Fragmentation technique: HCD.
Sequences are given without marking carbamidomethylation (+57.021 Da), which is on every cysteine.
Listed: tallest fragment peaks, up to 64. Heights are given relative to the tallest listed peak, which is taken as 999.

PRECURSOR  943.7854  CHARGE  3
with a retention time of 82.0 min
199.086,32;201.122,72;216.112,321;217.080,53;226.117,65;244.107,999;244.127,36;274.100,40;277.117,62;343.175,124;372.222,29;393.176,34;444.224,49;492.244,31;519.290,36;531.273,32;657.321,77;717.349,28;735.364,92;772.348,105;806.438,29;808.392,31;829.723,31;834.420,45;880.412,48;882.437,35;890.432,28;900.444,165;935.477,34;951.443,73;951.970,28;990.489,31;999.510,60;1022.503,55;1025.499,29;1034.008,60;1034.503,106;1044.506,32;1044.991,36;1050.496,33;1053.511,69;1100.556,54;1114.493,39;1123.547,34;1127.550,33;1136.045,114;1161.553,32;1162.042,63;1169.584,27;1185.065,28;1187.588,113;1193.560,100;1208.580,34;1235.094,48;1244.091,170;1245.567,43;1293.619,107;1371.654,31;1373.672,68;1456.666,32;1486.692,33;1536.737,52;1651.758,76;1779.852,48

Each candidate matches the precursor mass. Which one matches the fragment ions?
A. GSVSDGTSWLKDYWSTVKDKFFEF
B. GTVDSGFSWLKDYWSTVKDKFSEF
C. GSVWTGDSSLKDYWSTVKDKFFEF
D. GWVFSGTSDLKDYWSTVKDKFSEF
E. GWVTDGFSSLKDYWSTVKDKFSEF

It's E: GWVTDGFSSLKDYWSTVKDKFSEF. Looking at matched b and y ions, we get 3 for A, 14 for B, 3 for C, 17 for D and 22 for E.

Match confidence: high, 99%
Explained peaks: 201.122 [internal VT]; 216.112 [a2]; 217.080 [internal TD]; 244.107 [b2]; 244.127 [internal KD]; 274.100 [internal TDG]; 277.117 [y2-H2O]; 343.175 [b3]; 372.222 [internal KDK]; 444.224 [b4]; 492.244 [internal KFSE]; 519.290 [internal KDKF]; 657.321 [y5]; 772.348 [y6]; 829.723 [y21+++]; 882.437 [y7-H2O]; 890.432 [y14++]; 900.444 [y7]; 990.489 [y16++]; 999.510 [y8]; 1025.499 [y17-NH3++]; 1034.008 [y17++]; 1034.503 [y17++ 13C]; 1050.496 [b10]; 1100.556 [y9]; 1136.045 [y19++]; 1161.553 [b11-NH3]; 1169.584 [y10-H2O]; 1187.588 [y10]; 1193.560 [y20++]; 1235.094 [y21-H2O++]; 1244.091 [y21++]; 1293.619 [b12]; 1373.672 [y11]; 1456.666 [b13]; 1536.737 [y12]; 1651.758 [y13]; 1779.852 [y14]